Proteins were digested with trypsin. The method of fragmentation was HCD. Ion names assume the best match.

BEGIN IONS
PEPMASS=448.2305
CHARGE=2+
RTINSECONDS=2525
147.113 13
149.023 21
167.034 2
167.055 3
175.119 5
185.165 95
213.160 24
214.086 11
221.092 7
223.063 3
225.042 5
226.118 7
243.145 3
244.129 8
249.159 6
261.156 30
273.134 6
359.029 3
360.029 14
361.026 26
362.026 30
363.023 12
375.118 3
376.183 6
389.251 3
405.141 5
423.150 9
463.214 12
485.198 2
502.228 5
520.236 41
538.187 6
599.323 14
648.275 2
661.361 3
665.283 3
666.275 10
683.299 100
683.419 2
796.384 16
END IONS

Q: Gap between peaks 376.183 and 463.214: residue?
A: A difference of 87.031 is observed; it matches serine (S), residue mass 87.032.

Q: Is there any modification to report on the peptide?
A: No.

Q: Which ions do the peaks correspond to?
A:
mz,ion
147.113,y1+
185.165,a2+
213.160,b2+
221.092,YG internal
243.145,y2-H2O+
244.129,y2-NH3+
261.156,y2+
376.183,y3+
423.150,YGSD internal
463.214,y4+
502.228,y5-H2O+
520.236,y5+
665.283,y6-H2O+
666.275,y6-NH3+
683.299,y6+
796.384,y7+

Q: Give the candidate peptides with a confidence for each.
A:
- VLYGSDNK: 99%

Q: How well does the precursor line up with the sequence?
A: Taking 448.2296 as the calculated m/z, the error equals +2.0 ppm.